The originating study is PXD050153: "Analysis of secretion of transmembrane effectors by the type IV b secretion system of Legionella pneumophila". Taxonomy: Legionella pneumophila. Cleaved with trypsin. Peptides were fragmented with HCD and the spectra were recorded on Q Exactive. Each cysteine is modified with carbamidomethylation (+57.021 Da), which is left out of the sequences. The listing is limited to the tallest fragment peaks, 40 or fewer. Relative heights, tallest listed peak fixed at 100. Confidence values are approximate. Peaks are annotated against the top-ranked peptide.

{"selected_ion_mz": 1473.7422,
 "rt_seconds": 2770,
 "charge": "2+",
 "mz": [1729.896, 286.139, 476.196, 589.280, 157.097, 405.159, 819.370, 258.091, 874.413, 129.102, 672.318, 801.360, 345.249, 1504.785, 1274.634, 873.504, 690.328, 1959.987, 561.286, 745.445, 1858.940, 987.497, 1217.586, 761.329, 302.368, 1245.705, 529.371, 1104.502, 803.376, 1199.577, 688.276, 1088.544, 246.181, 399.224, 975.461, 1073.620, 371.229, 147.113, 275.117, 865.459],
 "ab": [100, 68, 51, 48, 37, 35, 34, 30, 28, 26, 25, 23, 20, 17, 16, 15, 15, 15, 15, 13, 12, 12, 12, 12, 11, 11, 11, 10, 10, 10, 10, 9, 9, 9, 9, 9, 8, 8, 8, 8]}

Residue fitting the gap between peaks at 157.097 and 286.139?
Difference 129.042, in line with glutamate (E) (residue mass 129.043).

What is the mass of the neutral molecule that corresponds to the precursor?
Mass (neutral) 2945.470 Da, computed as (m/z − 1.00728) × 2.

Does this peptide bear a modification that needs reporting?
No modifications to list.

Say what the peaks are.
y1+ +K: 147.113
y2+ +V: 246.181
y3+ +V: 345.249
y5+ +AI: 529.371
y7+ +SE: 745.445
y8+ +Q: 873.504
y10+ +SI: 1073.620
y12+ +AT: 1245.705
y15+ +GSD: 1504.785
y18+ +PGA: 1729.896
y18++: 865.459
y19+ +E: 1858.940
y20+ +T: 1959.987
y25++: 1274.634
b2+ +GV: 157.097
b3+ +E: 286.139
b4+ +I: 399.224
b7+ +PCF: 803.376
b8+ +A: 874.413
b9+ +L: 987.497
b10+ +T: 1088.544
b11+ +E: 1217.586
b11-H2O+: 1199.577
a2+: 129.102
a4+: 371.229
PC internal: 258.091
PCF internal: 405.159
PCFA internal: 476.196
PCFAL internal: 589.280
PCFALT internal: 690.328

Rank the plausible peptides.
GVEIPCFALTEPGAGSDATSIQSEAIVVK (secure, 99%)

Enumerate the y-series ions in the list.
y1, y2, y3, y5, y7, y8, y10, y12, y15, y18, y19, y20 and y25.

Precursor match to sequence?
theoretical_mz=1473.7419; error=+0.2 ppm.

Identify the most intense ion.
That's y18+ at m/z 1729.896, in other words the last 18 residues (PGAGSDATSIQSEAIVVK), charge 1+.